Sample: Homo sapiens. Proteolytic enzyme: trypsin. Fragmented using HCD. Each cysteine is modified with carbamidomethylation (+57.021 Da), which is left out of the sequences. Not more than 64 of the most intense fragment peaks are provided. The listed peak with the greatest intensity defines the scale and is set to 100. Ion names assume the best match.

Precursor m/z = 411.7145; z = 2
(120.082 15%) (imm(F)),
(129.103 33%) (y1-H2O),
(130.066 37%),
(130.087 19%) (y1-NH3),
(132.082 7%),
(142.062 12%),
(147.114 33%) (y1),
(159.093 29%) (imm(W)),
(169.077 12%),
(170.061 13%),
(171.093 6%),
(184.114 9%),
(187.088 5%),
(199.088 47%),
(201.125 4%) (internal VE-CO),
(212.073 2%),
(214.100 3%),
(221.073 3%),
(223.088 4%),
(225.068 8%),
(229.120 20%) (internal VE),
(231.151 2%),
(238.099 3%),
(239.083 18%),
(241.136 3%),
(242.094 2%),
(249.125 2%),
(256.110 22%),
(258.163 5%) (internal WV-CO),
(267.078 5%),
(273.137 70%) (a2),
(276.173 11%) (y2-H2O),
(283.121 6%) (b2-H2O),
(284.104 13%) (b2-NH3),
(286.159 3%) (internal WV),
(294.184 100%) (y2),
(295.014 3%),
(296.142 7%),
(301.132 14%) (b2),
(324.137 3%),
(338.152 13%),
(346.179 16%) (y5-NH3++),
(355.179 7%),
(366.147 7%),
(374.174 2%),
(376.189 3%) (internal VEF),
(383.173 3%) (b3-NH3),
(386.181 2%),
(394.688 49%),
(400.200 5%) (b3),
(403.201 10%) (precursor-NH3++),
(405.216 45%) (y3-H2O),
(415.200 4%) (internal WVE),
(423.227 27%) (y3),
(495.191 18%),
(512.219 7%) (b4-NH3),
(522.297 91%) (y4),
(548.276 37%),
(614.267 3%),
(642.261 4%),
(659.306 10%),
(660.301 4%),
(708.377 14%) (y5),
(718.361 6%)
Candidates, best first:
  NWVEFK	0.99
Modified residues: none
Elemental formula: C40H55N9O10
Mass error: +8.8 ppm
Bonds covered: 5 of 5
Protein: Activity-regulated cytoskeleton-associated protein (ARC, Q7LC44)
Neutral mass: 821.414 Da
Order not fixed by the main ion series: none